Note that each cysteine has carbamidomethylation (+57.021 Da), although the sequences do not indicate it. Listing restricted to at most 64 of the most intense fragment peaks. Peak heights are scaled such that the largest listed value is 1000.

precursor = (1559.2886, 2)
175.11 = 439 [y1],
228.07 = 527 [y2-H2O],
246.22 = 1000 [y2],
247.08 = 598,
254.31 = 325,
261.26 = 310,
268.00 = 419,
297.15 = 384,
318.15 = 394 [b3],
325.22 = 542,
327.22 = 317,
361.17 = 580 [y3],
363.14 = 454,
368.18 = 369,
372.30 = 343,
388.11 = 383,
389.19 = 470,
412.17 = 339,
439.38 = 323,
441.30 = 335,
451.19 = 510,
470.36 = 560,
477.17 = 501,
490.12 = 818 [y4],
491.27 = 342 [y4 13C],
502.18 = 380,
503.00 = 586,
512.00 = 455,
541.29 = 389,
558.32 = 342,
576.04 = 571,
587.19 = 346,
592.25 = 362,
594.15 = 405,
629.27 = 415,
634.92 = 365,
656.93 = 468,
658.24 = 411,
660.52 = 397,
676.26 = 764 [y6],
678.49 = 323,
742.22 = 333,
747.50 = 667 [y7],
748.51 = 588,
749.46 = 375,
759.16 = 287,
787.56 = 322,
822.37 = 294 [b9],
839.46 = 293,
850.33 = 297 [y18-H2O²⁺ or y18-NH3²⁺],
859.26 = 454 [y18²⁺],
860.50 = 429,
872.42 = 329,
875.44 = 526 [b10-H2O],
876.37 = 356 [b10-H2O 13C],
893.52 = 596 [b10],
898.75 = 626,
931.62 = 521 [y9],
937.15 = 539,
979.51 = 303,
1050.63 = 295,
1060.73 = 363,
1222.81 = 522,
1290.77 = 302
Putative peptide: VFAGSSTATAPVTNPATGAVTGEVALASVEDAR, probability 90%
Modifications: none
Calculated monoisotopic mass: 3116.5626 Da
Error: +0.0 ppm
Bonds covered: 11 of 32
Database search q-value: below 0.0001
Observed mass: 3116.563 Da
Order taken from the database: V1-A3, G4-T9, P11-P15, A16-V24, A25-L26, S28-V29

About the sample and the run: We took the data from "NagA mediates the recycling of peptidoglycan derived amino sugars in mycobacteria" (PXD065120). Sample origin: Mycolicibacterium smegmatis. Cells grown in 7H9 to OD600 0.8, lysed by lysozyme, bead-beating and sonication; proteins run briefly on SDS-PAGE, in-gel trypsin digestion; nanoLC on Orbitrap Fusion, HCD, label-free. The sample: material: whole cells; medium: Middlebrook 7H9; time: mid-exponential phase (OD600 0.8); genotype: nagA deletion mutant. Proteolysis was carried out with trypsin. For these measurements the instrument was Orbitrap Fusion. Fragment masses are of low resolution, good to about 0.5 m/z.